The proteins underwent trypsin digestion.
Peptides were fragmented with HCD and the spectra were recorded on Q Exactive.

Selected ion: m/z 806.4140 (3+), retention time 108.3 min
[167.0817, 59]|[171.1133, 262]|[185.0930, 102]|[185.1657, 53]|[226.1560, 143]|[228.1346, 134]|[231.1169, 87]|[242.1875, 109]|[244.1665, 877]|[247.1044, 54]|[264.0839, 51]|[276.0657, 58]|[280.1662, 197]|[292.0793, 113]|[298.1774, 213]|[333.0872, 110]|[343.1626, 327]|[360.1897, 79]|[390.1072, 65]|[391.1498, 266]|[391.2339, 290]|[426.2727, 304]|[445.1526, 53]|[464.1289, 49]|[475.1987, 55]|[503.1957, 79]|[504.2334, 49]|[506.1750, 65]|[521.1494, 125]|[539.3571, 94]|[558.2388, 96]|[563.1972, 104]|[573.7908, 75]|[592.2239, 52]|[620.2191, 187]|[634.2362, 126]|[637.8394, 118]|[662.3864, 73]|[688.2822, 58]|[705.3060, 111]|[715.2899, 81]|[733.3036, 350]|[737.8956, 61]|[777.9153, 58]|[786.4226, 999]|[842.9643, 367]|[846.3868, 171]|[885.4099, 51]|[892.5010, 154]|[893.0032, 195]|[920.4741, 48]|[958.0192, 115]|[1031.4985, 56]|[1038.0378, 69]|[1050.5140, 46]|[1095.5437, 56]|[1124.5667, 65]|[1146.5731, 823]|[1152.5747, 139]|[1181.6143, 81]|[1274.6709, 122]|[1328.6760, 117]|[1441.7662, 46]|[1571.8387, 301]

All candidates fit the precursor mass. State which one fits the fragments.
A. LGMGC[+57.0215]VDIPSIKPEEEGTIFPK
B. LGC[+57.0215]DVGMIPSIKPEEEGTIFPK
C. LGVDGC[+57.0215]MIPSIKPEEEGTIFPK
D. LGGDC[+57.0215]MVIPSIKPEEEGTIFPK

Answer: D, LGGDC[+57.0215]MVIPSIKPEEEGTIFPK.

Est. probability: 99%
Fragment matches: 244.1665 = y2 | 391.2339 = y3 | 662.3864 = y6 | 920.4741 = y8 | 1146.5731 = y10 | 573.7908 = y10^2+ | 1274.6709 = y11 | 637.8394 = y11^2+ | 737.8956 = y13^2+ | 1571.8387 = y14 | 786.4226 = y14^2+ | 842.9643 = y15^2+ | 892.5010 = y16^2+ | 958.0192 = y17^2+ | 1038.0378 = y18^2+ | 1095.5437 = y19^2+ | 1152.5747 = y21^2+ | 171.1133 = b2 | 228.1346 = b3 | 343.1626 = b4 | 503.1957 = b5 | 634.2362 = b6 | 733.3036 = b7 | 846.3868 = b8 | 226.1560 = y2-18 | 1031.4985 = y9-18 | 777.9153 = y14-17^2+ | 715.2899 = b7-18 | 475.1987 = a5 | 705.3060 = a7 | 167.0817 = internal PS-18 | 185.0930 = internal PS | 231.1169 = internal MV | 242.1875 = internal IK | 264.0839 = internal C[+57.0215]M-28 | 276.0657 = internal DC[+57.0215] | 280.1662 = internal IPS-18 | 292.0793 = internal C[+57.0215]M | 298.1774 = internal IPS | 333.0872 = internal GDC[+57.0215] | 390.1072 = internal GGDC[+57.0215] | 391.1498 = internal C[+57.0215]MV | 426.2727 = internal PSIK | 464.1289 = internal GDC[+57.0215]M | 504.2334 = internal C[+57.0215]MVI | 506.1750 = internal DC[+57.0215]MV | 893.0032 = y16^2+ 13C